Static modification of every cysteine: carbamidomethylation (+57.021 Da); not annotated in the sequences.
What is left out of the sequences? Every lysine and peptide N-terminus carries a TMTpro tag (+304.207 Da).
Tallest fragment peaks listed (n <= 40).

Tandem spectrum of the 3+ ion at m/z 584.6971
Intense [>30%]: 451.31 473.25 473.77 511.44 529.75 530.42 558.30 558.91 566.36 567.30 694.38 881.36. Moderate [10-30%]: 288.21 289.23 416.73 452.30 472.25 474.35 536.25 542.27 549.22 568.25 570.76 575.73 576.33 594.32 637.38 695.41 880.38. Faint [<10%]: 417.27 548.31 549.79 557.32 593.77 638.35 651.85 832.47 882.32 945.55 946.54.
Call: TELIALLGADK (0.90)
Modified residues: only the fixed ones | Precursor error: +0.3 ppm | Backbone bonds with an ion: 6 of 10 | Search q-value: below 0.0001 | Protein: D-lactate dehydrogenase (cytochrome) (KY5_0520, A0A291Q206) | Location: 39-49
Interpreted peaks:
451.31 → y1
566.36 → y2
637.38 → y3
694.38 → y4
832.47 → b5
416.73 → b5²⁺
945.55 → b6
473.77 → b6²⁺
529.75 → b7²⁺
558.30 → b8²⁺
594.32 → b9²⁺
651.85 → b10²⁺
548.31 → y2-H2O
549.22 → y2-NH3 or b8-H2O²⁺
452.30 → y1+i
638.35 → y3+i
695.41 → y4+i

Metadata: In terms of species, the sample is from Streptomyces formicae. Recorded for this sample: material: whole-cell biomass; medium: SFM agar; time: 5 days growth. Protein digestion was performed with trypsin. Fragmentation was carried out by CID, with Orbitrap Eclipse as the instrument. Expect fragment mass errors of up to 0.5 m/z.